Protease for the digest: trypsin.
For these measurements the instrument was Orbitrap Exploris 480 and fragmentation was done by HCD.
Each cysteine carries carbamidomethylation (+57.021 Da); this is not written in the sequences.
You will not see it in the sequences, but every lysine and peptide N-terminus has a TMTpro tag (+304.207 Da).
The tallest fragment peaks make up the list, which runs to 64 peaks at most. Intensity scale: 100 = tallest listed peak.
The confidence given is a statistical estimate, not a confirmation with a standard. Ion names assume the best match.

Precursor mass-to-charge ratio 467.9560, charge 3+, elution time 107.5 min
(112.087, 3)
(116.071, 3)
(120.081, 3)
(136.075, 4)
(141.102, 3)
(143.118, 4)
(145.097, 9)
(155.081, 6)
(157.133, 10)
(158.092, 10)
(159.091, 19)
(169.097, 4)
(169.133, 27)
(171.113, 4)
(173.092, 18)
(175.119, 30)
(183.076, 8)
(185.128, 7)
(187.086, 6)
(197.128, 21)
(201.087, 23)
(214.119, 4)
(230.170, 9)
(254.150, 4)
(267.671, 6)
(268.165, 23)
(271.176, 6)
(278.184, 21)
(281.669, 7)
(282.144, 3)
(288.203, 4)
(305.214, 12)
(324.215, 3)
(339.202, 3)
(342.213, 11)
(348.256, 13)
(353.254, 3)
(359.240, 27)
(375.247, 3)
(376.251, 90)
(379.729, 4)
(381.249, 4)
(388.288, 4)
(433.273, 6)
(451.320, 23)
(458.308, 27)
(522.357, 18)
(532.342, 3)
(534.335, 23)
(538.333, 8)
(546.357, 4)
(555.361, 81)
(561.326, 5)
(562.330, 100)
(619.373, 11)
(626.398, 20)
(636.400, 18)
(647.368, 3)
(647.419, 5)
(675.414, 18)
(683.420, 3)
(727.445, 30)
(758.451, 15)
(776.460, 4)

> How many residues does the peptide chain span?
10 residues.

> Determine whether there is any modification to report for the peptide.
No modification to report.

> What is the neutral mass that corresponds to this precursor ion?
1400.846 Da, found by subtracting 1.00728 from the m/z and multiplying the difference by 3.

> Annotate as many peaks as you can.
b2	562.330
b1	376.251
y5	555.361
y1	175.119
y7	727.445
int(PV-CO)	169.133
y3	359.240
y4	458.308
a2	534.335
int(APV)	268.165
y5++	278.184
int(PV)	197.128
y6	626.398
W immonium	159.091
int(TA)	173.092
b3	675.414
b4-H2O	758.451
a1	348.256
intact tag	305.214
y3-NH3	342.213
y1-NH3	158.092
int(AL-CO)	157.133
int(TA-CO)	145.097
y5-NH3	538.333
int(AL)	185.128
int(TA-H2O)	155.081
y2-NH3	271.176
a3	647.419
int(VA-CO)	143.118
y2	288.203
int(AP)	169.097
int(PVAL)	381.249
b4	776.460
int(VA)	171.113
R-NH3 immonium	112.087
int(APVA)	339.202
int(AP-CO)	141.102

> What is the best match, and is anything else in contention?
- AWITAPVALR: 99%

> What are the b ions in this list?
b1, b2, b3 and b4.

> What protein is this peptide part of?
Desmoglein-2 (DSG2, Q14126), residues 50 to 59.

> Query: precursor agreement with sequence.
Error in ppm: -0.2 (calculated m/z 467.9561).

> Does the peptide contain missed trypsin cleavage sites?
No, none.